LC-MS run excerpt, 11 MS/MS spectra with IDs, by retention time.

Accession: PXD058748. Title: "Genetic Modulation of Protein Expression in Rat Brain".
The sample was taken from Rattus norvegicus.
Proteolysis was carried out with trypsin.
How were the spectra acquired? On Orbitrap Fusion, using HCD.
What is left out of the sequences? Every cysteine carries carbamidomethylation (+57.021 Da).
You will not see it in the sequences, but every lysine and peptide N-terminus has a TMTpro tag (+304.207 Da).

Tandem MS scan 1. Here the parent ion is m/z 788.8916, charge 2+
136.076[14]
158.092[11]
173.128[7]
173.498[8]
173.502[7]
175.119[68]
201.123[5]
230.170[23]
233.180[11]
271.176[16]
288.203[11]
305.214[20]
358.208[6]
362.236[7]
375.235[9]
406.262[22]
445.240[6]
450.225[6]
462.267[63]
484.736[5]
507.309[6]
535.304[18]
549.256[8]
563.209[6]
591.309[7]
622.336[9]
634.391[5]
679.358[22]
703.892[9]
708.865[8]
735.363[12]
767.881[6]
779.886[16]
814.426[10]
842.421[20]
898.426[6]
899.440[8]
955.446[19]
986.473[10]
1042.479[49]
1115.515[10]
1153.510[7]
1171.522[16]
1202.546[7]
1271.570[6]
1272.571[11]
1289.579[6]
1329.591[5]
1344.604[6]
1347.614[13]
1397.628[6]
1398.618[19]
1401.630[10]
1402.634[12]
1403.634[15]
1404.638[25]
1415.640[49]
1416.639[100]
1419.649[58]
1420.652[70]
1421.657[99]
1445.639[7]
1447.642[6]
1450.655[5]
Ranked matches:
- TESGYGSESSLR: 0.99
PTMs: only the fixed ones | Precursor mass error: -0.9 ppm
Fragment assignments:
  175.119 y1
  462.267 y4
  1042.479 y10
  406.262 b1
  679.358 b4
  305.214 tag ion
  842.421 b5
  955.446 y9
  535.304 b2
  1171.522 y11
  271.176 y2-17
  779.886 p-18^2+
  136.076 immonium Y
  735.363 y7
  288.203 y2
  158.092 y1-17
  986.473 b7
  1115.515 b8
  814.426 a5
  622.336 b3
  375.235 y3
  899.440 b6
  1153.510 y11-18
  173.128 int. SL-28
  1202.546 b9
  591.309 y5
  898.426 y8
  1289.579 b10
  445.240 y4-17
  507.309 a2
  358.208 y3-17
  1271.570 b10-18
  201.123 int. SL

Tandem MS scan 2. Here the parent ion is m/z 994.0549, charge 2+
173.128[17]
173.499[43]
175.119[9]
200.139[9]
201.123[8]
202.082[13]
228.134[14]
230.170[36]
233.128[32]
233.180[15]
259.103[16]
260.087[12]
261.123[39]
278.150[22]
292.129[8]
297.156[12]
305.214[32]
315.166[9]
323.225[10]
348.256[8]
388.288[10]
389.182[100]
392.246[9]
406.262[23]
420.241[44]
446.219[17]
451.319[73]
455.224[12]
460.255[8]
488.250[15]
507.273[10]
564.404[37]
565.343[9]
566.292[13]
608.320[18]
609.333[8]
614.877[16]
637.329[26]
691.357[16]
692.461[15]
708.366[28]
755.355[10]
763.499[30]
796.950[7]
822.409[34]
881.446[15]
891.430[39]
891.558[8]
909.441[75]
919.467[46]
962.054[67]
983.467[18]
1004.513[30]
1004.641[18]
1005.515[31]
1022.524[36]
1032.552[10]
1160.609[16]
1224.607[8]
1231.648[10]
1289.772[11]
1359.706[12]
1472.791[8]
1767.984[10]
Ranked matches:
- DSTM(+15.99)LDLQAQLK: 0.99
PTMs: oxidation on M4 | Precursor mass error: -0.0 ppm
Fragment assignments:
  451.319 y1
  962.054 p-64^2+
  919.467 b6-64
  420.241 b1
  564.404 y2
  305.214 tag ion
  763.499 y4
  608.320 b3
  983.467 b6
  1004.641 y6
  1160.609 b8-64
  691.357 b4-64
  692.461 y3
  1359.706 b10-64
  1032.552 b7-64
  507.273 b2
  755.355 b4
  1231.648 b9-64
  392.246 a1
  891.558 y5
  1224.607 b8
  1472.791 b11-64

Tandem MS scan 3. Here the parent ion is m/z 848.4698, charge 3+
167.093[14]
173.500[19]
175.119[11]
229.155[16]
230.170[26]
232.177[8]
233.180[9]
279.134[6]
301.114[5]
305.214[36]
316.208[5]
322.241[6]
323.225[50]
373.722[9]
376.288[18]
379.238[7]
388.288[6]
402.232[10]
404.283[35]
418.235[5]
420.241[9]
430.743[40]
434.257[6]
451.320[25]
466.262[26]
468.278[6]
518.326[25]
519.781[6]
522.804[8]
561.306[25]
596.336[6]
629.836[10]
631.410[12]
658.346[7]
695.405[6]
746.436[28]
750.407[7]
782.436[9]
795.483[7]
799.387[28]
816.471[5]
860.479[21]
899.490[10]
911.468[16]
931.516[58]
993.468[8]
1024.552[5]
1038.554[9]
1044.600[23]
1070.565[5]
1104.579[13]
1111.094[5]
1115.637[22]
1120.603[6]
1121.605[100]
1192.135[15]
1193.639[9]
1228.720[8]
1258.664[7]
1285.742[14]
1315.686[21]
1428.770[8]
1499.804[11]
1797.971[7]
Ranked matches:
- ALRAEGAAALDCFEVTLK: 0.85
PTMs: only the fixed ones | Precursor mass error: -7.8 ppm
Fragment assignments:
  323.225 b3^2+
  305.214 tag ion
  451.320 y1
  1044.600 b8
  1115.637 b9
  1315.686 y8
  1499.804 y10
  1038.554 b17-17^2+
  1228.720 b10
  522.804 b8^2+
  1428.770 y9
  658.346 y8^2+
  750.407 y10^2+

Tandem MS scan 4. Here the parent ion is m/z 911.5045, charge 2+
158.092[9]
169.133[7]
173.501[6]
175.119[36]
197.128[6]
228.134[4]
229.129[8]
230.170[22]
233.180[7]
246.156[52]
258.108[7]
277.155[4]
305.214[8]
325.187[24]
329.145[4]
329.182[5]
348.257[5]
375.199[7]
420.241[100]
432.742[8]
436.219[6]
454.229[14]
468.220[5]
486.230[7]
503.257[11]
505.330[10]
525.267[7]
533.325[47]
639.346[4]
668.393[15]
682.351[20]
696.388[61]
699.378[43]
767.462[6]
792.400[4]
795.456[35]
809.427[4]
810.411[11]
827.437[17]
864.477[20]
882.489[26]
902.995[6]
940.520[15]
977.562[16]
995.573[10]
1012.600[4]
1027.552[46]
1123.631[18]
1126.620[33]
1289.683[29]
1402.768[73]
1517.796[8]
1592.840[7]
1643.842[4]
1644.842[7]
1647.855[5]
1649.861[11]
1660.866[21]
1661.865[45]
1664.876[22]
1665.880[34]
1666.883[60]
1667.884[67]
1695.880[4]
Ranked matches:
- DLYVSIQPVQEAR: 0.99
PTMs: only the fixed ones | Precursor mass error: -0.7 ppm
Fragment assignments:
  420.241 b1
  1402.768 y12
  696.388 b3
  246.156 y2
  533.325 b2
  1027.552 y9
  699.378 y6
  175.119 y1
  795.456 b4
  1126.620 y10
  1289.683 y11
  882.489 b5
  325.187 int. QPV
  682.351 y6-17
  864.477 b5-18
  1123.631 b7
  827.437 y7
  977.562 b6-18
  668.393 a3
  940.520 y8
  454.229 int. PVQE
  810.411 y7-17
  503.257 y4
  995.573 b6
  505.330 a2
  158.092 y1-17
  305.214 tag ion
  229.129 y2-17
  525.267 int. PVQEA
  375.199 y3
  258.108 int. QE
  169.133 int. PV-28
  486.230 y4-17
  767.462 a4
  902.995 p-17^2+
  197.128 int. PV
  329.182 int. SIQ
  329.145 int. QEA
  809.427 y7-18
  228.134 int. VQ
  277.155 int. LY

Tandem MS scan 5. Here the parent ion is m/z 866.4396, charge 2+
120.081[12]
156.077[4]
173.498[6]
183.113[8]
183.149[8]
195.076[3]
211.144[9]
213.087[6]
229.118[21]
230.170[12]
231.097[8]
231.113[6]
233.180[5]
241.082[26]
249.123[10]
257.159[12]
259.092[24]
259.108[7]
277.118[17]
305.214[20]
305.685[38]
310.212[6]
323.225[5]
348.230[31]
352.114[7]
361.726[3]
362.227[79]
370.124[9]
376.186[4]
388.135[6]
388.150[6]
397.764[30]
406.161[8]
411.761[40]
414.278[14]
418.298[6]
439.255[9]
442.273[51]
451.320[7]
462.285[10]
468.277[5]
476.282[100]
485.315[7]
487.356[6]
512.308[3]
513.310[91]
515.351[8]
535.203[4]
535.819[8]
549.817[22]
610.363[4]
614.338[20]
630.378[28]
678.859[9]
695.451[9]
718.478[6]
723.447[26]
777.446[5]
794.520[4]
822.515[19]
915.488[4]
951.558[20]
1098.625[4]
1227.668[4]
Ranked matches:
- HAPLVEFEEEEV: 0.99
PTMs: only the fixed ones | Precursor mass error: -2.4 ppm
Fragment assignments:
  476.282 b6^2+
  513.310 b2
  442.273 b1
  241.082 int. EE-18
  723.447 b4
  259.092 int. EE
  549.817 b7^2+
  229.118 y2-18
  951.558 b6
  305.214 tag ion
  614.338 b8^2+
  822.515 b5
  277.118 int. EF
  414.278 a1
  120.081 immonium F
  249.123 int. EF-28
  678.859 b9^2+
  439.255 int. PLVE
  695.451 a4
  370.124 int. EEE-18
  211.144 int. PL
  183.149 int. PL-28
  406.161 int. EFE
  231.097 int. EE-28
  485.315 a2
  259.108 int. EF-18
  388.135 int. EEE
  388.150 int. EFE-18
  310.212 int. PLV
  610.363 b3
  794.520 a5
  1098.625 b7
  1227.668 b8
  535.203 int. EFEE
  376.186 int. VEF

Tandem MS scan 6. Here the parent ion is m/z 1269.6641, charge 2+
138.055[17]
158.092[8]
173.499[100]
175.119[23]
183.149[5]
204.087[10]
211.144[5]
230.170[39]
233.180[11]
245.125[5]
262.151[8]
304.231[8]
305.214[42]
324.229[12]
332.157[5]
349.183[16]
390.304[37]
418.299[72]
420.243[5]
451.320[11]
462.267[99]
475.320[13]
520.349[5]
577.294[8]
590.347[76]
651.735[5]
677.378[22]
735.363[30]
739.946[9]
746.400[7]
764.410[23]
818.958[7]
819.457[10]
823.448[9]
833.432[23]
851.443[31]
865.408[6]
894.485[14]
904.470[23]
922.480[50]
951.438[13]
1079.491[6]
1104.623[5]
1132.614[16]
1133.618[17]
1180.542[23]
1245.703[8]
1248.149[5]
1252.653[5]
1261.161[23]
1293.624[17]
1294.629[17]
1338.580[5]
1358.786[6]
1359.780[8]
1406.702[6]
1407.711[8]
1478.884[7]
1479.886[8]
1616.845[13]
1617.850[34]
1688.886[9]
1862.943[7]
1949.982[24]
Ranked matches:
- LGDSSSAPLLLTQSEGTDLSSR: 0.99
PTMs: only the fixed ones | Precursor mass error: -0.3 ppm
Fragment assignments:
  462.267 y4
  590.347 b3
  418.299 b1
  922.480 b7
  305.214 tag ion
  390.304 a1
  851.443 b6
  735.363 y7
  764.410 b5
  1180.542 y11
  904.470 b7-18
  1261.161 p-17^2+
  833.432 b6-18
  175.119 y1
  677.378 b4
  1133.618 b9 M+1
  1294.629 y12 M+1
  1293.624 y12
  349.183 y3
  1132.614 b9
  894.485 a7
  951.438 y9
  1616.845 y15
  475.320 b2
  324.229 int. PLL
  823.448 a6
  1407.711 y13 M+1
  577.294 y5
  1359.780 b11 M+1
  1245.703 b10
  158.092 y1-17
  262.151 y2
  746.400 b5-18
  1079.491 y10
  1358.786 b11
  1406.702 y13
  1104.623 a9
  332.157 y3-17
  245.125 y2-17
  211.144 int. PL
  183.149 int. PL-28

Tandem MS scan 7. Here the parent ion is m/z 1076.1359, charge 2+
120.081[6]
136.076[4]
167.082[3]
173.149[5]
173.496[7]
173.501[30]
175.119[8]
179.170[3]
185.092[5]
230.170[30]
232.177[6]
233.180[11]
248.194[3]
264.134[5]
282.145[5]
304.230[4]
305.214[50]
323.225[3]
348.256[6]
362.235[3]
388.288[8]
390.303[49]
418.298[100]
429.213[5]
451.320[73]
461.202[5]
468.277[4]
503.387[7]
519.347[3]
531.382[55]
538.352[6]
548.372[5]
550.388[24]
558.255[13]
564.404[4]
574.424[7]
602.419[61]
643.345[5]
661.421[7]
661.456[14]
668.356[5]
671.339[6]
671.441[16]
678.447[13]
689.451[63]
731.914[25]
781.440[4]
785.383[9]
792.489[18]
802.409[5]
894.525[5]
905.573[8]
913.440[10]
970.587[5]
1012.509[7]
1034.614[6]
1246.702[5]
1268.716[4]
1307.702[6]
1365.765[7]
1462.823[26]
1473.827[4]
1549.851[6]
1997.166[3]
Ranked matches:
- ILASPPSFELNQVK: 0.99
PTMs: only the fixed ones | Precursor mass error: -1.1 ppm
Fragment assignments:
  418.298 b1
  451.320 y1
  689.451 b4
  602.419 b3
  531.382 b2
  305.214 tag ion
  390.303 a1
  1462.823 y10
  731.914 y10^2+
  550.388 y2
  792.489 y4
  671.441 b4-18
  661.456 a4
  558.255 int. PPSFE
  678.447 y3
  905.573 y5
  503.387 a2
  1365.765 y9
  574.424 a3
  661.421 y3-17
  1034.614 y6
  120.081 immonium F
  671.339 int. PPSFEL
  1549.851 y11
  1246.702 b9
  185.092 int. SP
  461.202 int. PSFE
  282.145 int. SPP
  264.134 int. SPP-18
  429.213 int. PPSF
  970.587 b7
  1268.716 y8
  1473.827 b11
  167.082 int. SP-18

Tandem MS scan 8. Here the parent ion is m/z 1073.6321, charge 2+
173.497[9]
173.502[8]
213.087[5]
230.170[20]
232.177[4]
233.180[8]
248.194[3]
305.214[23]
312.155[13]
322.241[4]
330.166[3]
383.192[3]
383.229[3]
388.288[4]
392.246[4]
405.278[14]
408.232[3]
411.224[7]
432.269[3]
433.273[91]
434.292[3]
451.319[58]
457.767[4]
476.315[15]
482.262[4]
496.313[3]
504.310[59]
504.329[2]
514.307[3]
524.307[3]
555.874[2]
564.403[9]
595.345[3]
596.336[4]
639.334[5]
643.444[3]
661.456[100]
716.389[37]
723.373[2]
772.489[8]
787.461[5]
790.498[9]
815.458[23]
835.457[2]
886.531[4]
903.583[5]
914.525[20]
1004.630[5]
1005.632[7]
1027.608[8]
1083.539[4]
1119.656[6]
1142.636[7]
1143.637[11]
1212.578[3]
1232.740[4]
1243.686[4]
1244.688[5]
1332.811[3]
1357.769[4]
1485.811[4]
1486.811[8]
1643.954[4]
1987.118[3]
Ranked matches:
- QAPDVVLDTLEPLK: 0.99
PTMs: only the fixed ones | Precursor mass error: -2.1 ppm
Fragment assignments:
  661.456 y3
  433.273 b1
  504.310 b2
  451.319 y1
  716.389 b4
  815.458 b5
  305.214 tag ion
  914.525 b6
  476.315 a2
  405.278 a1
  312.155 int. PDV
  564.403 y2
  790.498 y4
  1027.608 b7
  772.489 y4-18
  411.224 int. PDVV
  1142.636 b8
  1119.656 y7
  1244.688 b9 M+1
  1004.630 y6
  639.334 int. PDVVLD
  213.087 int. PD
  903.583 y5
  787.461 a5
  886.531 a6
  1232.740 y8
  1485.811 b11
  1243.686 b9
  643.444 y3-18
  383.192 int. APDV
  330.166 int. LDT
  524.307 int. PDVVL
  434.292 y1-17

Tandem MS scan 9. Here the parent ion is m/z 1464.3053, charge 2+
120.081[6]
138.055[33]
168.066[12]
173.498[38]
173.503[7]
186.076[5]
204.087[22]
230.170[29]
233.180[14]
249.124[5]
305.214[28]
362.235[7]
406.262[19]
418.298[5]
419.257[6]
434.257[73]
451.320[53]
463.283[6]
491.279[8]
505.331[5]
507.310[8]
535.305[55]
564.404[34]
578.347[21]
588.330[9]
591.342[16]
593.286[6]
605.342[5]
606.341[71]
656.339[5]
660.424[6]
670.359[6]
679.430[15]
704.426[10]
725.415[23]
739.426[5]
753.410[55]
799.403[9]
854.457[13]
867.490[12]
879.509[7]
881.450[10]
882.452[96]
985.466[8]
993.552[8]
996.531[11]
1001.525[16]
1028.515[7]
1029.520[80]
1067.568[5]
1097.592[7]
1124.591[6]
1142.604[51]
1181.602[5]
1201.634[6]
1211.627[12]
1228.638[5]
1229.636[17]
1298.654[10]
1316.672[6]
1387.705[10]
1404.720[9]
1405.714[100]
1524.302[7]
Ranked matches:
- NGGHEADAQILELNQQLLDLK: 0.90
PTMs: only the fixed ones | Precursor mass error: -1.7 ppm
Fragment assignments:
  451.320 y1
  564.404 y2
  305.214 tag ion
  679.430 y3
  799.403 b5
  985.466 b7
  419.257 b1
  670.359 b4

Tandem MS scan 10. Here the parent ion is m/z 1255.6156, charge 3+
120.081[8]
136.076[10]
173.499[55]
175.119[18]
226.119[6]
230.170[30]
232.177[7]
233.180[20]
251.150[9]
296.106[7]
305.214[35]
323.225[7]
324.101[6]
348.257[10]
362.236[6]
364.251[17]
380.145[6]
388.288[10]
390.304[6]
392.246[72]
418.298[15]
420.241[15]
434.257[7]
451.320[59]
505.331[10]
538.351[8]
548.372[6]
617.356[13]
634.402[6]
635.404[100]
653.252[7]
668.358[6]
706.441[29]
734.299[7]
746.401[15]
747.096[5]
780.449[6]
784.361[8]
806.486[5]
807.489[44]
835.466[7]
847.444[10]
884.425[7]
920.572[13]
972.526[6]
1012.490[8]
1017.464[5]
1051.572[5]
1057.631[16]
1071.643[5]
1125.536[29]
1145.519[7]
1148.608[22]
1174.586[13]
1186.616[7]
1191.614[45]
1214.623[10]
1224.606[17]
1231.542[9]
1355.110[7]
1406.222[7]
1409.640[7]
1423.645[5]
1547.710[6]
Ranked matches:
- SPQETYDVYCYVDHLDGDVFHITAPSK: 0.99
PTMs: only the fixed ones | Precursor mass error: -2.0 ppm
Fragment assignments:
  635.404 y3
  392.246 b1
  451.320 y1
  807.489 y5
  305.214 tag ion
  706.441 y4
  1125.536 b7
  1224.606 b8
  364.251 a1
  1057.631 y7
  746.401 b4
  920.572 y6
  617.356 b3
  136.076 immonium Y
  847.444 b5
  1231.542 b18^2+
  251.150 int. HL
  120.081 immonium F
  538.351 y2
  734.299 int. PQETYD
  1145.519 b16^2+
  296.106 int. YC-28
  380.145 int. TYD
  226.119 int. PQ
  324.101 int. YC
  1547.710 b10

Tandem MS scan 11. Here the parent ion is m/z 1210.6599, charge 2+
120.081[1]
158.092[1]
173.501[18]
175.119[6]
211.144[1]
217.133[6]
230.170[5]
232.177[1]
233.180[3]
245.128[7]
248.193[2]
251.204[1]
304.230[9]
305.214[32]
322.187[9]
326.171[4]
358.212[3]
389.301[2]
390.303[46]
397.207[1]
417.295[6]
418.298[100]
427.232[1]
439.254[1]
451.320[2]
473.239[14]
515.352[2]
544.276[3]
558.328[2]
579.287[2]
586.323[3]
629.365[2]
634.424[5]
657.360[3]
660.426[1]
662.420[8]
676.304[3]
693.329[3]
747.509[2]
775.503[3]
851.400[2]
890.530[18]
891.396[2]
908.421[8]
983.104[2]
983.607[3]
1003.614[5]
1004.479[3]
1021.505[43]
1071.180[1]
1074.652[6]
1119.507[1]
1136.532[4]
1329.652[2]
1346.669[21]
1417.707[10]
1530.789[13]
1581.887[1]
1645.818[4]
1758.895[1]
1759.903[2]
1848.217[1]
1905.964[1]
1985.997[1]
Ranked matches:
- LPFLDIAPLDIGGTNQEFR: 0.99
PTMs: only the fixed ones | Precursor mass error: -0.8 ppm
Fragment assignments:
  418.298 b1
  390.303 a1
  1021.505 y9
  305.214 tag ion
  1346.669 y12
  890.530 b5
  473.239 int. PFLD
  1530.789 y14
  1417.707 y13
  322.187 y2
  662.420 b3
  908.421 y8
  245.128 int. PF
  217.133 int. PF-28
  1074.652 b7
  175.119 y1
  634.424 a3
  1003.614 b6
  1136.532 y10
  326.171 int. PLD
  1645.818 y15
  586.323 int. PFLDI
  358.212 int. PFL
  775.503 b4
  676.304 y5-17
  693.329 y5
  657.360 int. PFLDIA
  1004.479 y9-17
  891.396 y8-17
  579.287 y4
  515.352 b2
  1759.903 y16 M+1
  851.400 y7
  747.509 a4
  1329.652 y12-17
  1905.964 y17
  158.092 y1-17
  1758.895 y16
  120.081 immonium F
  211.144 int. PL
  1985.997 y18-17
  439.254 int. PLDI
  397.207 int. DIAP
  1119.507 y10-17